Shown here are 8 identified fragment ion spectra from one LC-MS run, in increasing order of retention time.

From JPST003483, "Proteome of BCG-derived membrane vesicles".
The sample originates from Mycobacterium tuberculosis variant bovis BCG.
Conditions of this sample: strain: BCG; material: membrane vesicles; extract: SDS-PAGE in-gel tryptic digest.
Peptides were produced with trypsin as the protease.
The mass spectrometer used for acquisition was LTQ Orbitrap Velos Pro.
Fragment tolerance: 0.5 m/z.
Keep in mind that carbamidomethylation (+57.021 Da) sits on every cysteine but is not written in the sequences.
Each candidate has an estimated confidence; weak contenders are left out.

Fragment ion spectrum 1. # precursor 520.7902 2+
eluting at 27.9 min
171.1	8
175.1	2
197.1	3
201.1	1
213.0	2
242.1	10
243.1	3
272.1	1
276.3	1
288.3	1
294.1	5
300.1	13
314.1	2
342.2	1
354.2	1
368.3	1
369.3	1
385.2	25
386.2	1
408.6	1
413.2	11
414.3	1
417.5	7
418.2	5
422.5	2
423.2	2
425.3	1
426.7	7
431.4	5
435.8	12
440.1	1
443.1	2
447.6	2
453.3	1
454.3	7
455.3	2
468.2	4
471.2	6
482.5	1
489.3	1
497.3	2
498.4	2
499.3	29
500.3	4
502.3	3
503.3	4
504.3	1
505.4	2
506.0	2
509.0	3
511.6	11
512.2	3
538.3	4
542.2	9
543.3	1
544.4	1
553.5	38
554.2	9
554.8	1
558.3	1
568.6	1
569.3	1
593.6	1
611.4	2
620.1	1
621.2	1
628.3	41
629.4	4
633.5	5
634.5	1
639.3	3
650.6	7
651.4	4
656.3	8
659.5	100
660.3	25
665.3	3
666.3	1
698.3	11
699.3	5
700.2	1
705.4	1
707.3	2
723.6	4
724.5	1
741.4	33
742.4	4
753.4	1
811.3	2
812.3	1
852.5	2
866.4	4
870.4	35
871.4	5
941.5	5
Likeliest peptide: VAELENPLR - 0.99
What each peak is: 171.1 [b2]; 175.1 [y1]; 300.1 [b3]; 385.2 [y3]; 386.2 [y3+i]; 413.2 [b4]; 414.3 [b4+i]; 435.8 [y7^2]; 471.2 [y8^2]; 499.3 [y4]; 500.3 [y4+i]; 511.6 [p-H2O^2]; 542.2 [b5]; 543.3 [b5+i]; 611.4 [y5-NH3]; 628.3 [y5]; 629.4 [y5+i]; 639.3 [b6-NH3]; 656.3 [b6]; 741.4 [y6]; 742.4 [y6+i]; 866.4 [b8]; 870.4 [y7]; 871.4 [y7+i]; 941.5 [y8]

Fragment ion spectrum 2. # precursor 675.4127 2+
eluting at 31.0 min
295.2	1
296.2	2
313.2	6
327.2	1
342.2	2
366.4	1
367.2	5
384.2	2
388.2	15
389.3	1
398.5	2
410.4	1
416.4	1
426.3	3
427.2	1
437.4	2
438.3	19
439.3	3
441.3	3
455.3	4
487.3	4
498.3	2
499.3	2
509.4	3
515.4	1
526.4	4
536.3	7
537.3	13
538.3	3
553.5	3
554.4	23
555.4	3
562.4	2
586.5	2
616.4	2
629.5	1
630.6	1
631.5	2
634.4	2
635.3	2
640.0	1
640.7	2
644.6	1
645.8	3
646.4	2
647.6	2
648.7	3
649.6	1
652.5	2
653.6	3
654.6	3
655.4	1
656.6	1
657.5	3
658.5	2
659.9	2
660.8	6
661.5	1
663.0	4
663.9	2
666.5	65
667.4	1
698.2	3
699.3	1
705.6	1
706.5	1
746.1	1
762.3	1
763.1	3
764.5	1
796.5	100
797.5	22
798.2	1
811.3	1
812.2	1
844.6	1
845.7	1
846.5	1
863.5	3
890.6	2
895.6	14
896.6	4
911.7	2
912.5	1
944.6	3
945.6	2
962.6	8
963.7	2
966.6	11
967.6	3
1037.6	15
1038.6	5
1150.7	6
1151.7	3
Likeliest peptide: QAIAAVPIVVPGSK - 0.99
What each peak is: 296.2 [b3-NH3]; 313.2 [b3]; 367.2 [b4-NH3]; 388.2 [y4]; 389.3 [y4+i]; 438.3 [b5-NH3]; 439.3 [b5-NH3+i]; 455.3 [b5]; 487.3 [y5]; 526.4 [a6]; 536.3 [b6-H2O]; 537.3 [b6-NH3]; 538.3 [b6-NH3+i]; 554.4 [b6]; 555.4 [b6+i]; 666.5 [p-H2O^2]; 796.5 [y8]; 797.5 [y8+i]; 863.5 [b9]; 895.6 [y9]; 896.6 [y9+i]; 944.6 [b10-H2O]; 962.6 [b10]; 963.7 [b10+i]; 966.6 [y10]; 967.6 [y10+i]; 1037.6 [y11]; 1038.6 [y11+i]; 1150.7 [y12]; 1151.7 [y12+i]

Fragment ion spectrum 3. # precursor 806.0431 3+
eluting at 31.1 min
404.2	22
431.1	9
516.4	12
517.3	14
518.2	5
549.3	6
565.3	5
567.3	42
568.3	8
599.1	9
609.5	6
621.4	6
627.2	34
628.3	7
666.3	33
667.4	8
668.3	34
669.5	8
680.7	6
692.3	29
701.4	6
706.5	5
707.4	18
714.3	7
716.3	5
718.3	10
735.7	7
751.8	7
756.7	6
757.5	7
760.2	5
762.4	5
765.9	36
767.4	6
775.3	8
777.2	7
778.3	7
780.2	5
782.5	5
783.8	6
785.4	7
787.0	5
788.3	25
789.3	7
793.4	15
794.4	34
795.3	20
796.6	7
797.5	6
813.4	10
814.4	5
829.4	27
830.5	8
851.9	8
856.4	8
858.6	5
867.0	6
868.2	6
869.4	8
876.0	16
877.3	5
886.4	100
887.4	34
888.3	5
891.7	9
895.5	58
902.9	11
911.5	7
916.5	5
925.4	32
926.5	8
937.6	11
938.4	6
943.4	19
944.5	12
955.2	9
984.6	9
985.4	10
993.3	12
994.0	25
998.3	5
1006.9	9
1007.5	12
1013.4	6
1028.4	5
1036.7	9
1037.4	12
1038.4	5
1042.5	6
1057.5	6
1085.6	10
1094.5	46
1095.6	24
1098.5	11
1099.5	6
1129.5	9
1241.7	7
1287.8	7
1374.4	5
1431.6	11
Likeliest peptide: DLDSPVSVDQCASGVGYVYTQR - 0.99
What each peak is: 404.2 [y3]; 431.1 [b4]; 549.3 [y4-H2O]; 567.3 [y4]; 568.3 [y4+i]; 627.2 [b6]; 628.3 [b6+i]; 666.3 [y5]; 667.4 [y5+i]; 707.4 [b14-H2O^2]; 714.3 [b7]; 716.3 [b14^2]; 765.9 [b15^2]; 793.4 [y14-H2O^2]; 794.4 [b16^2]; 813.4 [b8]; 814.4 [b8+i]; 829.4 [y6]; 830.5 [y6+i]; 851.9 [y15^2]; 869.4 [y7-NH3]; 876.0 [b17^2]; 886.4 [y7]; 887.4 [y7+i]; 895.5 [y16^2]; 925.4 [b18^2]; 984.6 [y18-H2O^2]; 985.4 [y8]; 1006.9 [b19^2]; 1037.4 [y19^2]; 1042.5 [y9]; 1057.5 [b20^2]; 1085.6 [y20-H2O^2]; 1094.5 [y20^2]; 1129.5 [y10]; 1431.6 [b14]

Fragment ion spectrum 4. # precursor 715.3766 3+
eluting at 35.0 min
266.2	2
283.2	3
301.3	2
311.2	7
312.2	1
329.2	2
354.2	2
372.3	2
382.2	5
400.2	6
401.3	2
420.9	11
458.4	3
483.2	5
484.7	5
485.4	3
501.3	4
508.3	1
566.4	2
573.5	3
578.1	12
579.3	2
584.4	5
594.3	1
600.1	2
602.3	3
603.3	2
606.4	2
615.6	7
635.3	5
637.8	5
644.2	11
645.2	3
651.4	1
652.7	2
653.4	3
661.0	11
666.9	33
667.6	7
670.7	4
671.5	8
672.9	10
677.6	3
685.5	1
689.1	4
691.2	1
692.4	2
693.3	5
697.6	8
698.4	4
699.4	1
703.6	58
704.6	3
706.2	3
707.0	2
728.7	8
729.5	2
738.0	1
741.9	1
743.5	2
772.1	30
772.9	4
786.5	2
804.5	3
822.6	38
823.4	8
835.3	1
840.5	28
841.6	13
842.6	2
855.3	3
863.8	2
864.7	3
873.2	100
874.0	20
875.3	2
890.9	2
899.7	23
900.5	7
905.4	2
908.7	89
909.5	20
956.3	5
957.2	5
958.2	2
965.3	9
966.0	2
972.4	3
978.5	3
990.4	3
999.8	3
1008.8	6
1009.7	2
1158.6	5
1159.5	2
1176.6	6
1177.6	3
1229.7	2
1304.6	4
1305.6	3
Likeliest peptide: GASLATTSDADWKPVADILGR - 0.99
What each peak is: 311.2 [b4-H2O]; 329.2 [b4]; 382.2 [b5-H2O]; 400.2 [b5]; 401.3 [b5+i]; 420.9 [y8^2]; 458.4 [y4]; 483.2 [b6-H2O]; 501.3 [b6]; 573.5 [y5]; 578.1 [y10^2]; 584.4 [b7-H2O]; 602.3 [b7]; 666.9 [y19-H2O^3]; 672.9 [y19^3]; 728.7 [y13^2]; 772.1 [y14^2]; 804.5 [b9]; 822.6 [y15^2]; 840.5 [y8]; 841.6 [y8+i]; 873.2 [y16^2]; 899.7 [y17-H2O^2]; 908.7 [y17^2]; 965.3 [y18^2]; 972.4 [b11-H2O]; 990.4 [b11]; 1008.8 [y19^2]; 1176.6 [b12]; 1177.6 [b12+i]; 1304.6 [b13]; 1305.6 [b13+i]

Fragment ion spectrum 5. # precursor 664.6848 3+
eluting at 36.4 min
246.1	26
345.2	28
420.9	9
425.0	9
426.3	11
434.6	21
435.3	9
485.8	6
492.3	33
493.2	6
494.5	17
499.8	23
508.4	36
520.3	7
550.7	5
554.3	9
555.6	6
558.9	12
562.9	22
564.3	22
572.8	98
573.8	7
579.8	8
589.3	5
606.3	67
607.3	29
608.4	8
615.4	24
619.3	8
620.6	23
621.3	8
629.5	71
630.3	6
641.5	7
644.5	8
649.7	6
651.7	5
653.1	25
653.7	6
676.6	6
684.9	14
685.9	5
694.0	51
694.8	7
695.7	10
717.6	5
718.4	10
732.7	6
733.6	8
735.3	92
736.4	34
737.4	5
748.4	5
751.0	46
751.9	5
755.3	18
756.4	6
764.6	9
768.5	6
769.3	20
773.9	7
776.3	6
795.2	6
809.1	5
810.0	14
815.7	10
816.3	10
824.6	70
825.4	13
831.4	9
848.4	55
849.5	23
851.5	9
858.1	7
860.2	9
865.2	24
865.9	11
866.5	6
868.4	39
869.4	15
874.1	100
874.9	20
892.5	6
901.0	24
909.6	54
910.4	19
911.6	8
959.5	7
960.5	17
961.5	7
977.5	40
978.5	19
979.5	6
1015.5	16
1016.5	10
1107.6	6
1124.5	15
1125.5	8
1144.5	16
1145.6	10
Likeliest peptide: VADRAGANLFELENFVAR - 0.99
What each peak is: 246.1 [y2]; 345.2 [y3]; 434.6 [b9^2]; 492.3 [y4]; 493.2 [y4+i]; 508.4 [b10^2]; 562.9 [y9^2]; 572.8 [b11^2]; 589.3 [y5-NH3]; 606.3 [y5]; 607.3 [y5+i]; 619.3 [y10^2]; 629.5 [b12^2]; 676.6 [y11^2]; 684.9 [b13-H2O^2]; 694.0 [b13^2]; 735.3 [y6]; 736.4 [y6+i]; 751.0 [b14^2]; 755.3 [b8]; 756.4 [b8+i]; 824.6 [b15^2]; 831.4 [y7-NH3]; 848.4 [y7]; 849.5 [y7+i]; 868.4 [b9]; 869.4 [b9+i]; 874.1 [b16^2]; 909.6 [b17^2]; 959.5 [y8-H2O]; 960.5 [y8-NH3]; 961.5 [y8-NH3+i]; 977.5 [y8]; 978.5 [y8+i]; 1015.5 [b10]; 1016.5 [b10+i]; 1107.6 [y9-NH3]; 1124.5 [y9]; 1125.5 [y9+i]; 1144.5 [b11]; 1145.6 [b11+i]

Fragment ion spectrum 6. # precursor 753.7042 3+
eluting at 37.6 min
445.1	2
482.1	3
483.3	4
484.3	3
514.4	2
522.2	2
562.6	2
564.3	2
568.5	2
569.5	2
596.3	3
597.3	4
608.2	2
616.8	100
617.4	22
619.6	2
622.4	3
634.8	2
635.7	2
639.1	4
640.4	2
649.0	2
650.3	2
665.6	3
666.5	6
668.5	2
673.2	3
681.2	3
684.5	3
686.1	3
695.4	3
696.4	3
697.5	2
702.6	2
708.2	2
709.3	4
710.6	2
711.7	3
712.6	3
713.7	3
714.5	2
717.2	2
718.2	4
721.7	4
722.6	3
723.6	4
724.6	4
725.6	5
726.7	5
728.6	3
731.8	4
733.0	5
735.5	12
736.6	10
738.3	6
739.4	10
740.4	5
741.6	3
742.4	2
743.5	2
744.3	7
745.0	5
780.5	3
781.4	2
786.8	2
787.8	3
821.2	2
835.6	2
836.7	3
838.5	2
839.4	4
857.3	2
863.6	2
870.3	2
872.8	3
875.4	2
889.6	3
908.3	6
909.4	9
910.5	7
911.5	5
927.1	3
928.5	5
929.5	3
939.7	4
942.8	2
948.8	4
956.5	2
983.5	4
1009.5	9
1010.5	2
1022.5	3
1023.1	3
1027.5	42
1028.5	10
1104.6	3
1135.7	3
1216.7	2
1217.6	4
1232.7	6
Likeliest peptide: VGDSYFTSAVPPECSAALLFK - 0.90
What each peak is: 522.2 [b5]; 616.8 [y11^2]; 909.4 [y8]; 928.5 [b9]; 929.5 [b9+i]; 1009.5 [b10-H2O]; 1010.5 [b10-H2O+i]; 1027.5 [b10]; 1028.5 [b10+i]; 1135.7 [y10]; 1232.7 [y11]

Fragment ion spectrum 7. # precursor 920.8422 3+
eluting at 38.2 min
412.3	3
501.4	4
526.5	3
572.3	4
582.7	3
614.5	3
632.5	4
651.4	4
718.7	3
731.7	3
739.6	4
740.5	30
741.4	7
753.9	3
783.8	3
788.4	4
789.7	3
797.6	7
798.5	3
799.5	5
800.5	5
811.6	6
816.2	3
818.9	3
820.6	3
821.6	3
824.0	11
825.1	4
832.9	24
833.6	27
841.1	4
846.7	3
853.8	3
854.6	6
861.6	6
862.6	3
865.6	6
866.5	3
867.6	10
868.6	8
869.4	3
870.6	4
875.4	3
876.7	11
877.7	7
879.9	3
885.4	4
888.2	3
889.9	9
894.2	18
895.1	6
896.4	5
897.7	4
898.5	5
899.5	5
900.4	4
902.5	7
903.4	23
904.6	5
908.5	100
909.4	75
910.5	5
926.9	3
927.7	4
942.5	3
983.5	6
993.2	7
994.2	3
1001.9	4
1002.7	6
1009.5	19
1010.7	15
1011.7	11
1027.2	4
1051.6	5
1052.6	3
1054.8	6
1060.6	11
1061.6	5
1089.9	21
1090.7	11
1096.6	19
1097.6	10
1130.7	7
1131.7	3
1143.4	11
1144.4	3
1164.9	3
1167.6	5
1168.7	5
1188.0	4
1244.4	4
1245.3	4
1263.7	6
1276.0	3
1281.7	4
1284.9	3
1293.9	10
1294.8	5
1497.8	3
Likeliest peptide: GGGRLPITLWIVDTNASTPAPAANLVR - 0.99
What each peak is: 501.4 [y4]; 572.3 [y5]; 651.4 [b7]; 740.5 [y7 or b14^2]; 811.6 [y8]; 824.0 [b16-H2O^2]; 832.9 [b16^2]; 865.6 [b9]; 866.5 [b9+i]; 867.6 [b17-H2O^2]; 876.7 [b17^2]; 908.5 [y9]; 909.4 [y9+i]; 1009.5 [y10]; 1051.6 [b10]; 1052.6 [b10+i]; 1096.6 [y11]; 1097.6 [y11+i]; 1167.6 [y12]; 1168.7 [y12+i]; 1263.7 [b12]; 1281.7 [y13]; 1293.9 [b26^2]; 1497.8 [y15]

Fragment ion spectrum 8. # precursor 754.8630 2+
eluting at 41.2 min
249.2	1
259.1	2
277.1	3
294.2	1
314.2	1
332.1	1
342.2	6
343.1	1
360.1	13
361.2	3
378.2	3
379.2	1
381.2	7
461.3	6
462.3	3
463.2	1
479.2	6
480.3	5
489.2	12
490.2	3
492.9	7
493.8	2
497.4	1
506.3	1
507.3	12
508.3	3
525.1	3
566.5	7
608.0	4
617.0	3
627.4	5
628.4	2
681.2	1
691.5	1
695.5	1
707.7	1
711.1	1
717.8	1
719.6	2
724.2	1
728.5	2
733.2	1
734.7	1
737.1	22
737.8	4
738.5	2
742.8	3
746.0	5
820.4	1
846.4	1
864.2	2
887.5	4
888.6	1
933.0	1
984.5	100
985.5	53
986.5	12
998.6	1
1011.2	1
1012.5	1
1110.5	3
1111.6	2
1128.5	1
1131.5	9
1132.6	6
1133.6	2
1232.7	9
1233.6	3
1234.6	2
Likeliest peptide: EFTFPMEFVSFK - 0.99
What each peak is: 259.1 [b2-H2O]; 360.1 [b3-H2O]; 361.2 [b3-H2O+i]; 378.2 [b3]; 379.2 [b3+i]; 381.2 [y3]; 480.3 [y4]; 492.9 [y8^2]; 507.3 [b4-H2O]; 508.3 [b4-H2O+i]; 525.1 [b4]; 566.5 [y9^2]; 617.0 [y10^2]; 627.4 [y5]; 628.4 [y5+i]; 738.5 [y6-H2O]; 746.0 [p-H2O^2]; 887.5 [y7]; 888.6 [y7+i]; 984.5 [y8]; 985.5 [y8+i]; 1110.5 [b9-H2O]; 1111.6 [b9-H2O+i]; 1131.5 [y9]; 1132.6 [y9+i]; 1232.7 [y10]; 1233.6 [y10+i]